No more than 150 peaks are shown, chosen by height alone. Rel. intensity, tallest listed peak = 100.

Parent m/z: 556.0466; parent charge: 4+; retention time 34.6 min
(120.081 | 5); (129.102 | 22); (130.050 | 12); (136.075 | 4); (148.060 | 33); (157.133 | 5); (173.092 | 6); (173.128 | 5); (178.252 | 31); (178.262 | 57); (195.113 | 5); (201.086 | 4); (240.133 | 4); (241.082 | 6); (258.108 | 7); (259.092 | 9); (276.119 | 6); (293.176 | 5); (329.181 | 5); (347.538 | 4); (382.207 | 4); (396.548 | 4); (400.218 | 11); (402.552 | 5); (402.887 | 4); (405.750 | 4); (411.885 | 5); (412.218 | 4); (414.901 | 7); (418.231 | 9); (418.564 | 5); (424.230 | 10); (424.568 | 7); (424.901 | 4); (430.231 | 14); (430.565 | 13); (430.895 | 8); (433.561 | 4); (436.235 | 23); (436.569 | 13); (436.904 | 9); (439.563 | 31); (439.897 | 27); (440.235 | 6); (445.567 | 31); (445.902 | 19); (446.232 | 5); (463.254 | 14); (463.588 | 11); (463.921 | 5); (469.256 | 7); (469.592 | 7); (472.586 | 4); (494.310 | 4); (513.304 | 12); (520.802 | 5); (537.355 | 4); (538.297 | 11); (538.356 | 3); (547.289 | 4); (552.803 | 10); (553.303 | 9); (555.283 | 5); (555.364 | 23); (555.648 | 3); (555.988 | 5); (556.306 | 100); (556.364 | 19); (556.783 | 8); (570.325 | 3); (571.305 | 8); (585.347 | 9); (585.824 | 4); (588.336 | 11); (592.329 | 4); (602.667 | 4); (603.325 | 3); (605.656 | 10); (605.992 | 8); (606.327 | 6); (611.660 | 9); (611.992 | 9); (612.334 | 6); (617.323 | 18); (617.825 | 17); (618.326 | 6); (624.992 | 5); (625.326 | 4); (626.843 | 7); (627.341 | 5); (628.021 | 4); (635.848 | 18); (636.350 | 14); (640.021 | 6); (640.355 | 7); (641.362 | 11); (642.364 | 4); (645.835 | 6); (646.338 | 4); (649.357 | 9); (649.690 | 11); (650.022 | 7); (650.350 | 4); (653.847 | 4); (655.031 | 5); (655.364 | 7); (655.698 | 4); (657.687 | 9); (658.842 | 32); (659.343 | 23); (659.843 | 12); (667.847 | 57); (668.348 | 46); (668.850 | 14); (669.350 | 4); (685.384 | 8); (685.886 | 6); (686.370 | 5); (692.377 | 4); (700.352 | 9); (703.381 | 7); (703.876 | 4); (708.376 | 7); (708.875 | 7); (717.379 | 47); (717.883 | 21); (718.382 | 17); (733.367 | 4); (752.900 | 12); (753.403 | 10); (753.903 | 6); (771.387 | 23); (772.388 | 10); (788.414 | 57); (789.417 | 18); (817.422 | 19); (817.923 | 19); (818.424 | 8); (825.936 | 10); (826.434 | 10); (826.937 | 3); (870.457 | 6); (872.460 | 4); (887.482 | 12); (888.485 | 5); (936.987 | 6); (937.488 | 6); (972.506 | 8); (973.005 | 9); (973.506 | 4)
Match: VSRKNPKFM(+15.99)ETVAEKALQE, probability 0.99
Molecular formula: C96H161N27O31S | Error: +0.0 ppm | Matched intensity: 47% | Bonds covered: 11 of 18 | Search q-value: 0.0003 | Source protein: Clusterin (CLU, P10909) | Residues the ladder does not order: V1-N5, P6-K7, F8-M9, K15-A16
Fragment annotation: 120.081 [F immonium]; 130.050 [y1-H2O]; 148.060 [y1]; 173.092 [int(AE-CO)]; 201.086 [int(AE)]; 258.108 [y2-H2O]; 259.092 [y2-NH3]; 276.119 [y2]; 293.176 [b5²⁺]; 329.181 [int(AEK)]; 400.218 [int(AEKA)]; 405.750 [b7²⁺]; 411.885 [b10³⁺]; 412.218 [b10³⁺ iso1]; 445.567 [b11³⁺]; 445.902 [b11³⁺ iso1]; 446.232 [b11³⁺ iso2]; 552.803 [b9²⁺]; 553.303 [b9²⁺ iso1]; 570.325 [y5-H2O]; 571.305 [y5-NH3]; 585.347 [b5]; 588.336 [y5]; 611.660 [b16³⁺]; 611.992 [b16³⁺ iso1]; 617.323 [b10²⁺]; 617.825 [b10²⁺ iso1]; 618.326 [b10²⁺ iso2]; 649.357 [b17³⁺]; 649.690 [b17³⁺ iso1]; 650.022 [b17³⁺ iso2]; 658.842 [b11-H2O²⁺]; 659.343 [b11-H2O²⁺ iso1]; 659.843 [b11-H2O²⁺ iso2]; 667.847 [b11²⁺]; 668.348 [b11²⁺ iso1]; 668.850 [b11²⁺ iso2]; 669.350 [b11²⁺ iso3]; 700.352 [y6-NH3]; 708.376 [b12-H2O²⁺]; 708.875 [b12-H2O²⁺ iso1]; 717.379 [y6]; 718.382 [y6 iso1]; 752.900 [b13²⁺]; 753.403 [b13²⁺ iso1]; 753.903 [b13²⁺ iso2]; 771.387 [y7-NH3]; 772.388 [y7-NH3 iso1]; 788.414 [y7]; 789.417 [y7 iso1]; 817.422 [b14²⁺]; 817.923 [b14²⁺ iso1]; 818.424 [b14²⁺ iso2]; 870.457 [y8-NH3]; 872.460 [b15-H2O²⁺]; 887.482 [y8]; 888.485 [y8 iso1]

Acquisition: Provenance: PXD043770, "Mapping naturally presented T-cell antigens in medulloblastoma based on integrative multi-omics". The sample analysed here came from Homo sapiens. Recorded for this sample: material: brain tumor tissue; clinical group: medulloblastoma; extract: HLA class II immunoprecipitation (Tü39 and L243). The experiment did not involve protease digestion of the sample. For these measurements the instrument was Orbitrap Fusion Lumos and fragmentation was done by HCD.